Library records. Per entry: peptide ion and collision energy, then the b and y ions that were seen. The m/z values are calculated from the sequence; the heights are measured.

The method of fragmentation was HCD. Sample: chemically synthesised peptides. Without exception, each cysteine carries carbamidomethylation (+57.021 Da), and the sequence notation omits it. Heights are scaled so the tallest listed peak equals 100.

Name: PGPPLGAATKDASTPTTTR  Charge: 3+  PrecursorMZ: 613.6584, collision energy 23
155.081	29	b2
503.272	29	b11^2+
538.790	14	b12^2+
575.315	57	y5
632.830	14	b14^2+
676.362	14	y6
689.352	29	y14^2+
763.394	29	y7
794.420	86	y16^2+
834.432	14	y8
842.947	57	y17^2+
871.458	100	y18^2+
949.458	14	y9

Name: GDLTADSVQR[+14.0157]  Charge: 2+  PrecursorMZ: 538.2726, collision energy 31
173.056	6	b2
189.135	10	y1
286.140	18	b3
317.193	9	y2
387.187	17	b4
395.706	3	y7^2+
416.262	8	y3
452.248	2	y8^2+
458.225	3	b5
503.294	43	y4
618.321	76	y5
689.358	100	y6
790.405	75	y7
903.489	4	y8

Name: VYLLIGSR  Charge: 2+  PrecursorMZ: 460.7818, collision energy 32
175.119	8	y1
262.151	3	y2
263.139	79	b2
319.172	32	y3
376.223	22	b3
432.257	61	y4
489.307	2	b4
545.341	66	y5
658.425	100	y6
821.488	19	y7

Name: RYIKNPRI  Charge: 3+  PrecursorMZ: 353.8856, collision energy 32
193.132	5	y3^2+
288.203	8	y2
320.172	54	b2
338.200	11	b5^2+
385.256	100	y3
433.256	33	b3
499.299	49	y4
561.351	33	b4
627.394	14	y5
675.394	2	b5